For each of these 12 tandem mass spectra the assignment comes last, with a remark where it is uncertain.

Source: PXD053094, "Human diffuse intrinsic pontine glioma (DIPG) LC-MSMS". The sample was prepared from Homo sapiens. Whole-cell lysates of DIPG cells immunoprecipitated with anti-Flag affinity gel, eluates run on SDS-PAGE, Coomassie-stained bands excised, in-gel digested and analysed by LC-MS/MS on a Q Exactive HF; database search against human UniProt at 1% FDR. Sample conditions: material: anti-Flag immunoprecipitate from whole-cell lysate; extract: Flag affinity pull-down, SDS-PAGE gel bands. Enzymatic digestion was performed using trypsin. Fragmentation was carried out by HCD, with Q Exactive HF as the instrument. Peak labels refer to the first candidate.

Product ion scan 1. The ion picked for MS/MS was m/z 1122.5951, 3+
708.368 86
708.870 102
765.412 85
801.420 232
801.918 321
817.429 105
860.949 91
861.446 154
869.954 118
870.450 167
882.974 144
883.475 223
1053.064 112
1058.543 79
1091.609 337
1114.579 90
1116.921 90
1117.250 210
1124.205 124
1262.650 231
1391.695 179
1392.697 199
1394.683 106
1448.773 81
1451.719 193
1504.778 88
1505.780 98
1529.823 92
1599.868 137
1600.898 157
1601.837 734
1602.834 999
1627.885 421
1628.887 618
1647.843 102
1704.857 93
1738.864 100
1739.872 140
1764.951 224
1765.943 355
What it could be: not identified
Measured neutral mass: 3364.763 Da

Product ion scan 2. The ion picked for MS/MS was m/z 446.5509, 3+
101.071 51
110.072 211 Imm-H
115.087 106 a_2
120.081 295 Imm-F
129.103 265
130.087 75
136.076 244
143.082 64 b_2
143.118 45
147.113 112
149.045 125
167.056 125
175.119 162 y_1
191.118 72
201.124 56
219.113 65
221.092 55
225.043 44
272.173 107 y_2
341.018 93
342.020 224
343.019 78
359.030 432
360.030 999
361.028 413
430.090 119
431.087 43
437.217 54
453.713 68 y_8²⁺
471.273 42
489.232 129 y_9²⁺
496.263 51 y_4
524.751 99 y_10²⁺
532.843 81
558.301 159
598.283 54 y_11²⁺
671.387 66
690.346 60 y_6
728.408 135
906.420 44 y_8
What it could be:
1) AAFAASEGHSHPR | very strong, 99%
Elemental formula: C57H84N20O18
Calculated mass: 1336.6272 Da
Precursor mass error: +2.7 ppm
Measured neutral mass: 1336.631 Da
Order not shown by the fragments: S6-E7, G8-H9, S10-H11

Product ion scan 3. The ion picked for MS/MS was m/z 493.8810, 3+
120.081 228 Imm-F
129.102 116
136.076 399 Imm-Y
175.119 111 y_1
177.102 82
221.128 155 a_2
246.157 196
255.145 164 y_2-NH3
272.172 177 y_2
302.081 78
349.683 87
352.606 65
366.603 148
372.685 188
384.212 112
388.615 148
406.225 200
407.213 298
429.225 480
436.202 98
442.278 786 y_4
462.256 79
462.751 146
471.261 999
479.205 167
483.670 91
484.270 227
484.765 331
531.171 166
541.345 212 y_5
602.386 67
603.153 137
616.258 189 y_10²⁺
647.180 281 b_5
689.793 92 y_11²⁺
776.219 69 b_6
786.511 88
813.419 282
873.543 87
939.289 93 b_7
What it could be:
1) TFNMDEYVGLPR, carrying a calcium ion in place of two protons (+37.947 Da) at an undetermined site | strong, 90%
Measured neutral mass: 1478.621 Da

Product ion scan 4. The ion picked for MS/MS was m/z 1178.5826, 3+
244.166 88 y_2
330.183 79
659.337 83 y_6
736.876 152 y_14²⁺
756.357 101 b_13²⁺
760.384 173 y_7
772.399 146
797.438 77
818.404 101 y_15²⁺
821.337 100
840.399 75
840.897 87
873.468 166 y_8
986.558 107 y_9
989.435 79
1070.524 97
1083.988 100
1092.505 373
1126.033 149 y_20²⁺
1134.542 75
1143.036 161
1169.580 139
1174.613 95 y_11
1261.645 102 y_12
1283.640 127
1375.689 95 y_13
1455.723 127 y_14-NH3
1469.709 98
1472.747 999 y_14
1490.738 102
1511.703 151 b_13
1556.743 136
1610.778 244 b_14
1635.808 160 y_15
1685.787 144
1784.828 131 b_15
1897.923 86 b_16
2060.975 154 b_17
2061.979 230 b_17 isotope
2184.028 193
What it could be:
1) IFTSLEPEHDLNDVC[+71.0371]LYPNSGMLLTANETPK picked at isotope +1 | strong, 90%
Elemental formula: C155H242N38O52S2
Calculated mass: 3531.6902 Da
Measured neutral mass: 3532.726 Da (M+1 peak)
Order not shown by the fragments: I1-L11, N12-D13, G21-M22, A26-T29, P30-K31

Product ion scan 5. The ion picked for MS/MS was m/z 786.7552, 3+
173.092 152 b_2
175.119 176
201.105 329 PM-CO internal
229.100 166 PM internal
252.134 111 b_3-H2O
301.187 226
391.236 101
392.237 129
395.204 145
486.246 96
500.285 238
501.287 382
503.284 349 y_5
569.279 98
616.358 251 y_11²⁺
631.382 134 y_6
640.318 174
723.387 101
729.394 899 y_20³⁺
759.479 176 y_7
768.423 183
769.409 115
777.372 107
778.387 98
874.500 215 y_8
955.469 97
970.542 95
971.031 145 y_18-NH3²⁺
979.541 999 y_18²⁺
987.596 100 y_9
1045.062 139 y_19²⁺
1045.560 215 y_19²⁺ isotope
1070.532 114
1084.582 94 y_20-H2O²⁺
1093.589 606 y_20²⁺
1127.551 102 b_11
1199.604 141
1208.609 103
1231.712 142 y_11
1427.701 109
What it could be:
1) ATPMPSRPSTTPFIDKKPTSAK | strong, 90%
Elemental formula: C104H172N28O32S
Calculated mass: 2357.2413 Da
Precursor mass error: +1.0 ppm
Measured neutral mass: 2357.244 Da
Order not shown by the fragments: A1-T2, P5-T11, P12-F13, P18-K22

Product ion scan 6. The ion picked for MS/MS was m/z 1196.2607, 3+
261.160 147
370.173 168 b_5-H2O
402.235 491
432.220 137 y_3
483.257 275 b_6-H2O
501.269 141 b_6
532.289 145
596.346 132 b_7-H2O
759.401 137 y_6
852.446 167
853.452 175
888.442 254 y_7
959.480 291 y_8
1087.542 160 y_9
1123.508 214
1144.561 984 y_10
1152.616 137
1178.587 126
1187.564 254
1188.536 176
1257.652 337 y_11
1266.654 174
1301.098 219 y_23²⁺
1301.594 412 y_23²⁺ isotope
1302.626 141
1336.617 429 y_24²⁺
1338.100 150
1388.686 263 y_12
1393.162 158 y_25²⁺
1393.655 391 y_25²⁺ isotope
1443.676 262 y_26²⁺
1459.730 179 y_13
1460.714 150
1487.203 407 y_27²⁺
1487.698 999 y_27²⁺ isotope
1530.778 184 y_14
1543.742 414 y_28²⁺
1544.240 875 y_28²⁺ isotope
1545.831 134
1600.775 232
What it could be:
1) ASGATILSTLANLEGEETFEAAMLGQAEEVVQER with a sodium ion in place of a proton (+21.982 Da) (unlocalised) | weak, 40%
Measured neutral mass: 3585.760 Da

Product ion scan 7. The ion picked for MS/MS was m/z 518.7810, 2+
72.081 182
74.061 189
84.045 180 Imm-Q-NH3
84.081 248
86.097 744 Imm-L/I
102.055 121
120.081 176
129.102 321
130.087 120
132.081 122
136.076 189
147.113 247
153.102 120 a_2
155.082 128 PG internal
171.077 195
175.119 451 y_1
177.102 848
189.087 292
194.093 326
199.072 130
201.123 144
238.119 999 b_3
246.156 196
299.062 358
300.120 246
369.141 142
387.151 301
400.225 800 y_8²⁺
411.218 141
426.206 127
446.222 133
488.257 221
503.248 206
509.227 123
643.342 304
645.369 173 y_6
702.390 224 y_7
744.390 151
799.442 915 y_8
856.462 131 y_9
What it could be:
1) T[-18.0106]PGPGAQSALR | strong, 85%
Elemental formula: C44H73N15O14
Calculated mass: 1035.5461 Da
Precursor mass error: +1.3 ppm
Measured neutral mass: 1035.547 Da
Order not shown by the fragments: T1-P2, A6-L10

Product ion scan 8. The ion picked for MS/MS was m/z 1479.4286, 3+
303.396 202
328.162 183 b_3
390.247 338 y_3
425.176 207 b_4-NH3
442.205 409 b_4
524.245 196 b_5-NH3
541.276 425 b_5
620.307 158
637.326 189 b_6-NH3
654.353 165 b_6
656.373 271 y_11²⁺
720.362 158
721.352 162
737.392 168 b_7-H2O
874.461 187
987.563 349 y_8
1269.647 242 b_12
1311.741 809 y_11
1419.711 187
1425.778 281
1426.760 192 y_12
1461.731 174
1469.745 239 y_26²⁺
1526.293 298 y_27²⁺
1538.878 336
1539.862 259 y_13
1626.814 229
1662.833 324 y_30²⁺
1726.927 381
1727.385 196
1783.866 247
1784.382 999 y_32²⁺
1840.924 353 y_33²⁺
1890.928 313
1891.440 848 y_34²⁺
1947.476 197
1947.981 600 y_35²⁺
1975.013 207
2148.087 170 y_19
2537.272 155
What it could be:
1) VNNNVLTIDQASDLVTTVFNEATSSFDLN[+0.9840]PQVLQQLDSKR picked at isotope +1 | weak, 50%
2) VNNNVLTIDQASDLVTTVFN[+0.9840]EATSSFDLNPQVLQQLDSKR picked at isotope +1 | very weak, 35%
Measured neutral mass: 4435.264 Da (M+1 peak)

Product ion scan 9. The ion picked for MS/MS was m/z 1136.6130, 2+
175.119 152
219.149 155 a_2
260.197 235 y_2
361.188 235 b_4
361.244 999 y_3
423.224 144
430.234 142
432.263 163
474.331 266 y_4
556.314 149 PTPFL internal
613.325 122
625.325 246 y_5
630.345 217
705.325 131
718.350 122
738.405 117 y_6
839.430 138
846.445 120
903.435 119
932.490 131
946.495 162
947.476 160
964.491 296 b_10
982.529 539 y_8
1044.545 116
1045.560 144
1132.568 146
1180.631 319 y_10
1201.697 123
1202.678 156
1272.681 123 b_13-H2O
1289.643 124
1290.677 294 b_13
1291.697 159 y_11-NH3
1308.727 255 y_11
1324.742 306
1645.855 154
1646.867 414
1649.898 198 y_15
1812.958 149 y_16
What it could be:
1) FVGGVYGGNIKPTPFLC[+47.9847]LTLK | strong, 90%
Elemental formula: C106H166N24O29S
Calculated mass: 2271.1973 Da
Precursor mass error: +6.2 ppm
Measured neutral mass: 2271.211 Da
Order not shown by the fragments: F1-G4, G7-I10, P12-T13, P14-F15, L20-K21

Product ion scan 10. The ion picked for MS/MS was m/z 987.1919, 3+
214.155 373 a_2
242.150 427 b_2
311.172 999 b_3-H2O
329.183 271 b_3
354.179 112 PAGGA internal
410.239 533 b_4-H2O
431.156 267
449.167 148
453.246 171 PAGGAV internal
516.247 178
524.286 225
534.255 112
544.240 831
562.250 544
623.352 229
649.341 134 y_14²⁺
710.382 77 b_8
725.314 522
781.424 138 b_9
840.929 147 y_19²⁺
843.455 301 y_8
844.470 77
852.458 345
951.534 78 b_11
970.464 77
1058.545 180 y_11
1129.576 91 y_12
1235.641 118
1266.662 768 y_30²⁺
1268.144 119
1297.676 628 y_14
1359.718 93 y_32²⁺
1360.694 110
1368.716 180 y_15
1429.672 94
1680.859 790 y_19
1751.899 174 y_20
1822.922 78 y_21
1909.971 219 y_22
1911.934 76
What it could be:
1) [+57.0215]-LASVPAGGAVAVSAAPGSAAPAAGSAPAAAEEKK | weak, 40%
Measured neutral mass: 2958.554 Da

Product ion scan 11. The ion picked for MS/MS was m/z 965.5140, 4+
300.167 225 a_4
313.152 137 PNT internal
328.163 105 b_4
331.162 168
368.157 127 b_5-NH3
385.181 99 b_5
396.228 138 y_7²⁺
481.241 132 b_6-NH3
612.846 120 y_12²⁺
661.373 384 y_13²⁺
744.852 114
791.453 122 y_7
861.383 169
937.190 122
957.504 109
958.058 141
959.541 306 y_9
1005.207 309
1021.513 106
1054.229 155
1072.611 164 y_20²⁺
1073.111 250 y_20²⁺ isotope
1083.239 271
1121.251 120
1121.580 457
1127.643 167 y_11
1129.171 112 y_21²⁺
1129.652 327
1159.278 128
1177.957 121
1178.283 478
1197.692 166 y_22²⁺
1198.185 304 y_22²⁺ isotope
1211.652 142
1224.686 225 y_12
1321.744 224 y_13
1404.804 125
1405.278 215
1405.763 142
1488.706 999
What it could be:
1) GGNVGINSFGFGGSNVHIILRPNTQPPPAPAPHATLPR picked at isotope +1 | very weak, 30%
2) GGNVGINSFGFGGSN[+0.9840]VHIILRPNTQPPPAPAPHATLPR | very weak, 25%
3) GGNVGIN[+0.9840]SFGFGGSNVHIILRPNTQPPPAPAPHATLPR | very weak, 15%
4) GGNVGINSFGFGGSNVHIILRPN[+0.9840]TQPPPAPAPHATLPR | very weak, 10%
Measured neutral mass: 3858.027 Da (M+1 peak)

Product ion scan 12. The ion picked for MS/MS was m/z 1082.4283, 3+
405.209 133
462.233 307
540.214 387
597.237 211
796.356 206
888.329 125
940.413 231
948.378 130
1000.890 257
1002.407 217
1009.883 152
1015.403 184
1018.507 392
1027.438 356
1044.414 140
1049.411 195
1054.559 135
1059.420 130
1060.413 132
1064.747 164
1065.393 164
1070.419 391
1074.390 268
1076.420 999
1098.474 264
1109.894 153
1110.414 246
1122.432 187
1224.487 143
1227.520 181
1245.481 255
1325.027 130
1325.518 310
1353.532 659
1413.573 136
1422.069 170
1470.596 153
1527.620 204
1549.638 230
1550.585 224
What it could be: unknown
Measured neutral mass: 3244.263 Da